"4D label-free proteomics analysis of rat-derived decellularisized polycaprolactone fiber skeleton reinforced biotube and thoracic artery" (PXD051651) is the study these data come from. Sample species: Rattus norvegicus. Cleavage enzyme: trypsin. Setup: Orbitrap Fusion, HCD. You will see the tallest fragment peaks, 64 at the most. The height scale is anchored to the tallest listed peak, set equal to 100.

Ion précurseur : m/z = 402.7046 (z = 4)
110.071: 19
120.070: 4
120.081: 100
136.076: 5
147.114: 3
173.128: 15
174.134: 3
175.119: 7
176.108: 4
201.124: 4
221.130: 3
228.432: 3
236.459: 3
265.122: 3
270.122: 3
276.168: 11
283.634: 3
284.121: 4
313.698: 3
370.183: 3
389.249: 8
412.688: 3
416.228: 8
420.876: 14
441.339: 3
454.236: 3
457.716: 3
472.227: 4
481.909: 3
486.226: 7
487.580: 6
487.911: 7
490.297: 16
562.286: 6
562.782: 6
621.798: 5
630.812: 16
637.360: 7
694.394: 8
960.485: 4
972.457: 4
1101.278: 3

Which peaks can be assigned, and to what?
175.119 y1 +R
276.168 y2 +T
389.249 y3 +I
490.297 y4 +T
637.360 y5 +F
694.394 y6 +G
416.228 y7^2 +H
960.485 y8 +E
562.286 y9^2 +Y
630.812 y10^2 +H
420.876 y10^3
487.580 y12^3 +TV
457.716 b7^2
486.226 b8^2 +G
472.227 y8-NH3^2
621.798 y10-H2O^2
221.130 a2
173.128 int. TV-CO
201.124 int. TV
110.071 imm(H)
120.081 imm(F)
136.076 imm(Y)
174.134 int. TV-CO M+1
487.911 y12^3 M+1

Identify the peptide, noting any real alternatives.
FTVHYEHGFTITR
Match confidence: near certain, 99%
Other candidates: none

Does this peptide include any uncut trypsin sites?
Zero missed sites.